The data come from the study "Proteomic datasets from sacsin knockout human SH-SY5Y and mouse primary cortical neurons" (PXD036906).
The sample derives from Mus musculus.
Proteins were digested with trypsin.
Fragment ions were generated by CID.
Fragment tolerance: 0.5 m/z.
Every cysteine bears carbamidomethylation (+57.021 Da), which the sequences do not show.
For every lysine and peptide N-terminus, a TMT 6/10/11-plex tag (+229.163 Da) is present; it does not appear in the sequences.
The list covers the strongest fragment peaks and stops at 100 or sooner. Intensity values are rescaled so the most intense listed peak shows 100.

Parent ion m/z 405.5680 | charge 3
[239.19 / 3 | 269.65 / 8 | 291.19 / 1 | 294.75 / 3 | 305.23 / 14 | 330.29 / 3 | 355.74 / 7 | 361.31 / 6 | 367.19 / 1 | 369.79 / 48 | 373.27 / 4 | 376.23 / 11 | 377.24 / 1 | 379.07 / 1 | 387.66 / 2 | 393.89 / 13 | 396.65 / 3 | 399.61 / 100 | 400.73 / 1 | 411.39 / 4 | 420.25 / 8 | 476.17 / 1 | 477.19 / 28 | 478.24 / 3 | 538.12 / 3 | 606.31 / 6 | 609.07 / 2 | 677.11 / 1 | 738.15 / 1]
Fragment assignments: y1 +K 376.23, y2 +T 477.19, y2(2+) 239.19, y3 +E 606.31, y5(2+) +NA 396.65, b1 +H 367.19, b3 +GN 538.12, b3(2+) 269.65, b4(2+) +A 305.23, b5(2+) +E 369.79, b6(2+) +T 420.25, y4-H2O(2+) 330.29, p-H2O(3+) 399.61, y1 isotope 377.24, y2 isotope 478.24
Matches:
- HGNAETK: very high
Modified residues: only the fixed ones
Formula: C46[13C]8H89N13[15N]2O16
Calculated monoisotopic mass: 1213.6821 Da
Precursor mass error: +0.1 ppm
Matched intensity: 83%
Protein match: Ribosome quality control complex subunit TCF25 (Tcf25, Q8R3L2)
Position in protein: 99-105
Protein's organism: Mus musculus
Order not fixed by the main ion series: none